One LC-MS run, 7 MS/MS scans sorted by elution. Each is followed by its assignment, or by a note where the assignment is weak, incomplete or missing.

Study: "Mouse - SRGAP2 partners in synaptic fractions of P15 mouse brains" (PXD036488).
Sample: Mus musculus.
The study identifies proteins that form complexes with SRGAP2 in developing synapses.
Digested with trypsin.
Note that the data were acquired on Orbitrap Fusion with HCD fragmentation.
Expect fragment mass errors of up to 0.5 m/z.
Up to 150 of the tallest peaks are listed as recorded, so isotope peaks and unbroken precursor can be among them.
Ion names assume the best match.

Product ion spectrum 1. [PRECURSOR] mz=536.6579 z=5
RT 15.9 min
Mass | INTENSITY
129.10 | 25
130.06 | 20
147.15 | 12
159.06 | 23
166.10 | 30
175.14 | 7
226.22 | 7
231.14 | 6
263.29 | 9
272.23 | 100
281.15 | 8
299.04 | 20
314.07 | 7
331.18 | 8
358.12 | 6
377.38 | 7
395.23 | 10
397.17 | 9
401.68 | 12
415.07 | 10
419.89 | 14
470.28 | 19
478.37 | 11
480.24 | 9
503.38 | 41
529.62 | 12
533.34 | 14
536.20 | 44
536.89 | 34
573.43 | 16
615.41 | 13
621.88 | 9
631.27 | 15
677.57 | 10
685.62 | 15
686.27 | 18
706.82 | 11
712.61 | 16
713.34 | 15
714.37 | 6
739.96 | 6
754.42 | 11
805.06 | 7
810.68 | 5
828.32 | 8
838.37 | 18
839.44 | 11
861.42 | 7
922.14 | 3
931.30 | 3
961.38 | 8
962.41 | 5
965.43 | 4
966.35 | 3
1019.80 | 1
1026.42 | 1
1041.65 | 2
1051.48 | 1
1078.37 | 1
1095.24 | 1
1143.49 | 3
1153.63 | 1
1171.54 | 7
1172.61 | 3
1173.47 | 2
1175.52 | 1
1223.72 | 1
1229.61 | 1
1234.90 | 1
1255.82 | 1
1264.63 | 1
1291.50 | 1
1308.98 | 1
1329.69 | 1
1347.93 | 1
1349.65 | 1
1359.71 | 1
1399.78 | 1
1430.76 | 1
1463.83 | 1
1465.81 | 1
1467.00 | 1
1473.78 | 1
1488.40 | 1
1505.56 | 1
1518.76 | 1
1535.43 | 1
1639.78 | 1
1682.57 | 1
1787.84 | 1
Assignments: {"175.14": "y1", "331.18": "y2", "166.10": "y2^2", "272.23": "y4^2", "401.68": "y7^2", "470.28": "y8^2", "686.27": "y13^2", "754.42": "y14^2", "503.38": "y14^3", "573.43": "y16^3", "931.30": "y18^2", "358.12": "b3", "631.27": "b5", "961.38": "b8", "529.62": "b9^2", "1171.54": "b10", "314.07": "y2-NH3", "805.06": "b15-H2O^2", "861.42": "b16-H2O^2", "1143.49": "a10", "712.61": "y20^3 or b20^3", "159.06": "W immonium", "962.41": "b8 M+1", "1172.61": "b10 M+1"}
Proposed sequence: SNRWSWGSPLHGSSSIHSGDPDRR selected as M+1, 99%

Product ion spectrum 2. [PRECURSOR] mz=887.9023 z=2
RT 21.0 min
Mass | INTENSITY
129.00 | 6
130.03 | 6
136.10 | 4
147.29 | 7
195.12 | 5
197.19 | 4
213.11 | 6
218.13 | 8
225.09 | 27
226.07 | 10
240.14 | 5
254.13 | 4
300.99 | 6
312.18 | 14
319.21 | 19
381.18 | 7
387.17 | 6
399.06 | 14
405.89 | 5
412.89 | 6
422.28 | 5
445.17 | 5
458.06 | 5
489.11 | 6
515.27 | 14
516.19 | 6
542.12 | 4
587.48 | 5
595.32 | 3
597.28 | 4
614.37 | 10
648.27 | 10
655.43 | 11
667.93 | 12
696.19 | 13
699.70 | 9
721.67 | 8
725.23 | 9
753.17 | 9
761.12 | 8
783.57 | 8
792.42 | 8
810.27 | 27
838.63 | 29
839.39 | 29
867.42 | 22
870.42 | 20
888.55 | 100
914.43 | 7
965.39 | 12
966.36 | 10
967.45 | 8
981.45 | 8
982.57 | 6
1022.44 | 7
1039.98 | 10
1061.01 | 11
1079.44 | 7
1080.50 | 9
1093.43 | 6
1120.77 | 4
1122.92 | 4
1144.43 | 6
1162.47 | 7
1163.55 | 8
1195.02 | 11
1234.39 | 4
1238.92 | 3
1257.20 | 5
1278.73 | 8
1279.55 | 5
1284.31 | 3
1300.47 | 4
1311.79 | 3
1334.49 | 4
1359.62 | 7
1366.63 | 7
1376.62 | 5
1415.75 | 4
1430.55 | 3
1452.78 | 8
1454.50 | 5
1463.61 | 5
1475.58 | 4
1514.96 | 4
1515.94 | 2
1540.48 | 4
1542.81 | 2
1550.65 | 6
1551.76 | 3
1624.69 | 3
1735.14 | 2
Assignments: {"147.29": "y1", "218.13": "y2", "319.21": "y3", "515.27": "y5", "753.17": "y7", "965.39": "y9", "1079.44": "y10", "1376.62": "y13", "1463.61": "y14", "1550.65": "y15", "225.09": "b2", "312.18": "b3", "399.06": "b4", "696.19": "b7", "810.27": "b8", "405.89": "b8^2", "1022.44": "b10", "1093.43": "b11", "129.00": "y1-H2O", "130.03": "y1-NH3", "655.43": "y7-H3PO4", "867.42": "y9-H3PO4", "981.45": "y10-H3PO4", "1278.73": "y13-H3PO4", "1359.62": "y13-NH3", "1452.78": "y15-H3PO4", "381.18": "b4-H2O", "792.42": "b8-H2O", "1162.47": "b12-H3PO4", "1540.48": "b15-NH3", "197.19": "a2", "838.63": "parent-H3PO4^2", "516.19": "y5 M+1", "982.57": "y10-H3PO4 M+1", "1551.76": "y15 M+1"}
Proposed sequence: SHSSPSLNPDAS[+79.9663]PVTAK, 99%

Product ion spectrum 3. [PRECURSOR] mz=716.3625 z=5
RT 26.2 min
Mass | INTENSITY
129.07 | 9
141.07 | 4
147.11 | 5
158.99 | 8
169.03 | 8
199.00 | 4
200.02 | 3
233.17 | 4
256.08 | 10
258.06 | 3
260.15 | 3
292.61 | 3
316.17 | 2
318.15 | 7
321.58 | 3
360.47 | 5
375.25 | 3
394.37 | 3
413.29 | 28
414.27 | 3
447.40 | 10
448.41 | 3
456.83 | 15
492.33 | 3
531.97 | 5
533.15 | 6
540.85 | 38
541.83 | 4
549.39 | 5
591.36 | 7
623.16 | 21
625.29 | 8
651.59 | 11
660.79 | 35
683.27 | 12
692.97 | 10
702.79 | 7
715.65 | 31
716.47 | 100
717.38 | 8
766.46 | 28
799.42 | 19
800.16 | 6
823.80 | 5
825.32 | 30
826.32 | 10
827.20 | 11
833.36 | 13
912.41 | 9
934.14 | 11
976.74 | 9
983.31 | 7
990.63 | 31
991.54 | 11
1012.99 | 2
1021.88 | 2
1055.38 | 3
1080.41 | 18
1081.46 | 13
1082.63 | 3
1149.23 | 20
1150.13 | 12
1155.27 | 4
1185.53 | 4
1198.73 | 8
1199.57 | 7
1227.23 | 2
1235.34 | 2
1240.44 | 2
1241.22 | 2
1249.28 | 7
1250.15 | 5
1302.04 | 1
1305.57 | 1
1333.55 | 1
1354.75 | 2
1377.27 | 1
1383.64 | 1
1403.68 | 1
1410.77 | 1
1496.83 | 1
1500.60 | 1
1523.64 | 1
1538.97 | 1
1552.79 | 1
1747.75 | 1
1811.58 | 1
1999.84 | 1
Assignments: {"447.40": "y4", "292.61": "y5^2", "321.58": "y6^2", "825.32": "y8", "413.29": "y8^2", "912.41": "y9", "456.83": "y9^2", "983.31": "y10", "492.33": "y10^2", "1080.41": "y11", "540.85": "y11^2", "591.36": "y12^2", "1500.60": "y15", "799.42": "y16^2", "976.74": "y19^2", "651.59": "y19^3", "1496.83": "b13", "934.14": "b16^2", "623.16": "b16^3", "990.63": "b17^2", "660.79": "b17^3", "1149.23": "b20^2", "766.46": "b20^3", "1198.73": "b21^2", "1249.28": "b22^2", "833.36": "b22^3", "318.15": "b3-H2O", "448.41": "y4 M+1", "826.32": "y8 M+1", "1081.46": "y11 M+1"}
Proposed sequence: STFHAGQLRQVRDQQNLPYGVTPASPSGHSQGR selected as M+1, 90%

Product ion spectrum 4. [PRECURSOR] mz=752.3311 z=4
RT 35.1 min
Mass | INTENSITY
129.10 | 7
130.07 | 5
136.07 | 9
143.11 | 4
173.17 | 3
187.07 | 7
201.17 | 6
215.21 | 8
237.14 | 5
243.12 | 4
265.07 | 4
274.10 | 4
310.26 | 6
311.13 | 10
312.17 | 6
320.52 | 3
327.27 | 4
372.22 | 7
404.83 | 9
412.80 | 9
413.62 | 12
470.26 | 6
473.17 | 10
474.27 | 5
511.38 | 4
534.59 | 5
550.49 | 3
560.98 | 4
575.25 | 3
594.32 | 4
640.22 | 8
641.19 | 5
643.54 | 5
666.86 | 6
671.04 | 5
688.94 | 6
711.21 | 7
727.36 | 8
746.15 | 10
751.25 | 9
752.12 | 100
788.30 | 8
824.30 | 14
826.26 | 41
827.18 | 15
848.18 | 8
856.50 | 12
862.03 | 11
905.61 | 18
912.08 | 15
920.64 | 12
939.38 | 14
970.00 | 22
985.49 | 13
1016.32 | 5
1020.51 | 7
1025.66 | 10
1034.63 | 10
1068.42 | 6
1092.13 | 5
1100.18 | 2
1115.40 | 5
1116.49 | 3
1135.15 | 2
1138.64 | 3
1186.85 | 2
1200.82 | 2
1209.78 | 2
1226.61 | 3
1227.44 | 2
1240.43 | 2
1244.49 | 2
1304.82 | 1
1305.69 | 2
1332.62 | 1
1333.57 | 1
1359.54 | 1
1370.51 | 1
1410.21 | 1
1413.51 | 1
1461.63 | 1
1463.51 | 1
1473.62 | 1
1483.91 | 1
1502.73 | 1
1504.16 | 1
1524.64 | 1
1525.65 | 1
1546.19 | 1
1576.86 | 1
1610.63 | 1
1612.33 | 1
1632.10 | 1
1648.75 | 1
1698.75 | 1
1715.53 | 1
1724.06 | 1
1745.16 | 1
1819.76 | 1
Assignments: {"473.17": "y4", "237.14": "y4^2", "727.36": "y6", "824.30": "y7", "412.80": "y7^2", "1332.62": "y11", "666.86": "y11^2", "1461.63": "y12", "788.30": "y13^2", "862.03": "y14^2", "575.25": "y14^3", "905.61": "y15^2", "970.00": "y16^2", "1034.63": "y17^2", "711.21": "b7", "826.26": "b8", "413.62": "b8^2", "939.38": "b9", "470.26": "b9^2", "1068.42": "b10", "534.59": "b10^2", "1092.13": "b19^2", "129.10": "y1-H2O", "856.50": "y15-H3PO4^2", "985.49": "y17-H3PO4^2", "1135.15": "y20-H3PO4^2", "1413.51": "b13-H2O", "640.22": "y5 or b6", "827.18": "b8 M+1", "1333.57": "y11 M+1"}
Proposed sequence: TAHNSEADLEESFNEHELEPSS[+79.9663]PKTK, 60% / TAHNSEADLEESFNEHELEPS[+79.9663]SPKTK, 35%

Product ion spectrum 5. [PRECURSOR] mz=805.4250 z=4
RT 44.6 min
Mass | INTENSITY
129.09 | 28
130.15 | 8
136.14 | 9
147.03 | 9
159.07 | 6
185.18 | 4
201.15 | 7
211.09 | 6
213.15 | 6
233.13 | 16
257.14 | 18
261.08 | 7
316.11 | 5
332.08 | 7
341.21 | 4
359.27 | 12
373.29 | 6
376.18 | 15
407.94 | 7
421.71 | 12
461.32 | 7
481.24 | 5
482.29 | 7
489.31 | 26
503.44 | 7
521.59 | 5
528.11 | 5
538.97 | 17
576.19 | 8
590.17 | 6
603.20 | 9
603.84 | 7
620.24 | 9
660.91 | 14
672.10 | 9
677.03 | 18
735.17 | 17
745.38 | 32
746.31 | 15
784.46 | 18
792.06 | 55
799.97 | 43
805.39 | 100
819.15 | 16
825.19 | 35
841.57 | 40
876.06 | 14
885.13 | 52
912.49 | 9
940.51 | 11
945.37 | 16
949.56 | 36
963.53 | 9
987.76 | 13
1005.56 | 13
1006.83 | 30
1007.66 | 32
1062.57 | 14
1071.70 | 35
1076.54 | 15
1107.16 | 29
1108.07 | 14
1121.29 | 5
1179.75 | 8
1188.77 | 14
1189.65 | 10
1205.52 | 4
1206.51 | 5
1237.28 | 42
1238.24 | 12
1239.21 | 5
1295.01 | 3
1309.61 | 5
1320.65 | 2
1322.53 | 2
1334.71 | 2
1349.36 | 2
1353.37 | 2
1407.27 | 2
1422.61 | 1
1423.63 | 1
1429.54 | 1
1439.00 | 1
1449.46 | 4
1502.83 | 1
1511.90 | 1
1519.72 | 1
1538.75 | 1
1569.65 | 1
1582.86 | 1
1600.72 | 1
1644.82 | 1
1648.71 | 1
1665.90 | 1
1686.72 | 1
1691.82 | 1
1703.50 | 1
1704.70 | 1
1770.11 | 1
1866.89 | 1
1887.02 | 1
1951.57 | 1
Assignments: {"147.03": "y1", "784.46": "y7", "912.49": "y8", "677.03": "y12^2", "1582.86": "y14", "792.06": "y14^2", "841.57": "y15^2", "885.13": "y16^2", "949.56": "y17^2", "1006.83": "y18^2", "1071.70": "y19^2", "1107.16": "y20^2", "1188.77": "y21^2", "1237.28": "y22^2", "825.19": "y22^3", "257.14": "b2", "745.38": "b6", "373.29": "b6^2", "421.71": "b7^2", "1005.56": "b8", "503.44": "b8^2", "1076.54": "b9", "538.97": "b9^2", "1205.52": "b10", "603.20": "b10^2", "1320.65": "b11", "660.91": "b11^2", "1449.46": "b12", "201.15": "y2-NH3", "1334.71": "y12-H2O", "940.51": "y17-H2O^2", "1062.57": "y19-H2O^2", "1179.75": "y21-H2O^2", "1423.63": "y25-H2O^2", "129.09": "y1-H2O or b2^2", "876.06": "b15^2 or y16-H2O^2", "136.14": "Y immonium", "746.31": "b6 M+1"}
Proposed sequence: KKPDYLPYAEDESVDDLAQQKPRSILAK selected as M+1, 99%

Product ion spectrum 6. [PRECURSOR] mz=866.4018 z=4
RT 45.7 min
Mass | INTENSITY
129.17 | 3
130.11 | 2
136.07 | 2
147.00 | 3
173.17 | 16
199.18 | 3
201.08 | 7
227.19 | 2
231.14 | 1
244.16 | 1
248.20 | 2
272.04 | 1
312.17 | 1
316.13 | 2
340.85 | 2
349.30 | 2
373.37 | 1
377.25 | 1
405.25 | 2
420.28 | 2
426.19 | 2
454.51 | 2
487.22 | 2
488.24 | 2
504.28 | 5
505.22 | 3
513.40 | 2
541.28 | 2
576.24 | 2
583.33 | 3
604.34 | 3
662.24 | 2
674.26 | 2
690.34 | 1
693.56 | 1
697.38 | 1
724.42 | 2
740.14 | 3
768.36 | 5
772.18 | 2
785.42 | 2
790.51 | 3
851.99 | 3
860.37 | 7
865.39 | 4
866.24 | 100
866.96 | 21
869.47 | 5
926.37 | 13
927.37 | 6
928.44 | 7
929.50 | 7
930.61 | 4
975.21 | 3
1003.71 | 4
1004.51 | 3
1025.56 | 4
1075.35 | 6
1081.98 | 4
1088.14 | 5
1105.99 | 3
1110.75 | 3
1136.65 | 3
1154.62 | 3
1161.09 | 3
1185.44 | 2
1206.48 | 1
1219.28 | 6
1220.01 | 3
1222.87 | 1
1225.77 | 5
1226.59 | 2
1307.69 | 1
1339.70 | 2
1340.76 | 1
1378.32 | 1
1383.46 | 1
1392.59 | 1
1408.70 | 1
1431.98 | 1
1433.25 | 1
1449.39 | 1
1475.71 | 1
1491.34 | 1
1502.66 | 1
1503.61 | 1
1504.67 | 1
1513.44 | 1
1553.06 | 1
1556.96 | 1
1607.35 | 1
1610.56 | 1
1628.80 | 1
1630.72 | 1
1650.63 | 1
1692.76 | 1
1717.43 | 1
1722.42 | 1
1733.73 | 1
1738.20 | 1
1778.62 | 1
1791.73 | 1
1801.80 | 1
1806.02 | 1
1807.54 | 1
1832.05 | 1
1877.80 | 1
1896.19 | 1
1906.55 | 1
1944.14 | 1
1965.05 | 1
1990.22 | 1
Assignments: {"147.00": "y1", "248.20": "y2", "349.30": "y3", "420.28": "y4", "583.33": "y5", "768.36": "y7", "869.47": "y8", "926.37": "y9", "1025.56": "y10", "1154.62": "y11", "1225.77": "y12", "1383.46": "y14", "785.42": "y16^2", "1088.14": "y31^3", "201.08": "b2", "316.13": "b3", "373.37": "b4", "1650.63": "b15", "1219.28": "b23^2", "129.17": "y1-H2O", "231.14": "y2-NH3", "1136.65": "y11-H2O", "426.19": "b5-H2O", "173.17": "a2", "1475.71": "a14", "136.07": "Y immonium", "927.37": "y9 M+1", "1226.59": "y12 M+1"}
Proposed sequence: SLDGASVSEN[+0.9840]HEIYM[+15.9949]KDSVSAAEVGTGQYATTK, 55% / SLDGASVSENHEIYM[+15.9949]KDSVSAAEVGTGQYATTK selected as M+1, 5%

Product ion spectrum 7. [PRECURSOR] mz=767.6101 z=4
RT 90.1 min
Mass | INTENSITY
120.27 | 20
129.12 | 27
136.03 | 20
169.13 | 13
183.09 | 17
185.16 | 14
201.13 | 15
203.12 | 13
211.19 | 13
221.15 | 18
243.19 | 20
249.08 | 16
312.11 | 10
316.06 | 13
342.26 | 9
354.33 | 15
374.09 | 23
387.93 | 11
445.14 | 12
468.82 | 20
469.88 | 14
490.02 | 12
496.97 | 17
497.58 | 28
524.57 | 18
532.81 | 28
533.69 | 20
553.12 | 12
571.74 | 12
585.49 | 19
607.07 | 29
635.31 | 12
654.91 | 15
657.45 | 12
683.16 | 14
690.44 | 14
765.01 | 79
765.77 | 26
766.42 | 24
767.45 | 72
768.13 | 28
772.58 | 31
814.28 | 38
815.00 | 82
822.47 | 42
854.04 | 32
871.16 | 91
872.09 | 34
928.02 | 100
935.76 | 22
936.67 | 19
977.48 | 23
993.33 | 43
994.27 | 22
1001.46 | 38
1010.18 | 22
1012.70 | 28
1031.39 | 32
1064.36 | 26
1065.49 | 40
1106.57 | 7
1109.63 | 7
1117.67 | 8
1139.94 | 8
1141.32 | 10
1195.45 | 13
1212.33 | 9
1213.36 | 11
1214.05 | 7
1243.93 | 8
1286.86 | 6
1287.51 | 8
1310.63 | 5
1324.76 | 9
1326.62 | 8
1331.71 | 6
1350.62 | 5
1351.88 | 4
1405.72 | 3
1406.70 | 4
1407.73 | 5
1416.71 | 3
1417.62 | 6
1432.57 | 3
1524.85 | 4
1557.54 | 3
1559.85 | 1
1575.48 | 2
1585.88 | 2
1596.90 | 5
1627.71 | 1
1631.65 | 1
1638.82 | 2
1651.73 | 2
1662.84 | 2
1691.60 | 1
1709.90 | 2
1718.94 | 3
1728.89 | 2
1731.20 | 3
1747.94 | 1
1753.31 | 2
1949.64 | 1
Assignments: {"585.49": "y5", "765.01": "y14^2", "1627.71": "y15", "814.28": "y15^2", "871.16": "y16^2", "1001.46": "y18^2", "1065.49": "y20^2", "1331.71": "y25^2", "607.07": "b5", "1213.36": "b11", "1326.62": "b12", "1432.57": "b26^2", "129.12": "y1-H2O", "977.48": "b9-H2O", "1195.45": "b11-H2O", "1117.67": "b21-H2O^2", "120.27": "F immonium"}
Proposed sequence: QM[+15.9949]EVCEVCGAFLIVGDAQSRVDDHLMGK selected as M+1, 75%